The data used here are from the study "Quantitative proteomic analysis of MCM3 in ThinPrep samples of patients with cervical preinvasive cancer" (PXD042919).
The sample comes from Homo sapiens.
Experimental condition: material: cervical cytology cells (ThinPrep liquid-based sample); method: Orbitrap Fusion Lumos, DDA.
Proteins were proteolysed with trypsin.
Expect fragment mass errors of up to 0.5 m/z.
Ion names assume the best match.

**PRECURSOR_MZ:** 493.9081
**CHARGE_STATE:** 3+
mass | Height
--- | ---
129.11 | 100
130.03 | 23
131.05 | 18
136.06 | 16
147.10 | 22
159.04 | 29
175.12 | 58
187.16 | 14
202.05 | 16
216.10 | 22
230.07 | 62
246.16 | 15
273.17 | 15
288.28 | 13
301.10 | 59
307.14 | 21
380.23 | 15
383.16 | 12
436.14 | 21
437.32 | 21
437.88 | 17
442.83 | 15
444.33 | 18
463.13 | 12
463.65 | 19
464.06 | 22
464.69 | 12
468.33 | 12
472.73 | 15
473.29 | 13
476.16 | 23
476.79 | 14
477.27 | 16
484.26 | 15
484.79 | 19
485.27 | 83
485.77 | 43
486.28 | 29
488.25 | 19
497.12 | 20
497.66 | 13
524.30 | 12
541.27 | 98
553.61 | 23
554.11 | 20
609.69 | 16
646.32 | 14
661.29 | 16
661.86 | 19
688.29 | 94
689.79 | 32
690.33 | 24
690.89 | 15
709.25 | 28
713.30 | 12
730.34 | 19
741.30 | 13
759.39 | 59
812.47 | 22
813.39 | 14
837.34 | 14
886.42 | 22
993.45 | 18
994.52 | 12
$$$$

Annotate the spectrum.
147.10 (y1), 307.14 (y2), 436.14 (y3), 709.25 (y6), 837.34 (y7), 993.45 (y9), 497.12 (y9^2), 661.29 (y12^2), 689.79 (y13^2), 159.04 (b2), 246.16 (b3), 129.11 (y1-H2O), 476.16 (y4-NH3), 485.27 (b10-H2O^2), 994.52 (y9 13C)

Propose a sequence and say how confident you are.
TGSQIGVKSEGEC[Carbamidomethyl]K
Confidence in the match: near certain

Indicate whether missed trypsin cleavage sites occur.
The enzyme failed to cut after K8, giving a count of 1.

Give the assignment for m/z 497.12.
Peak at m/z 497.12, assigned y9^2: the last 9 residues (GVKSEGECK), charge 2+.

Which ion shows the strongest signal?
The peak at m/z 129.11 is y1-H2O: the last residue (K), charge 1+ after loss of water.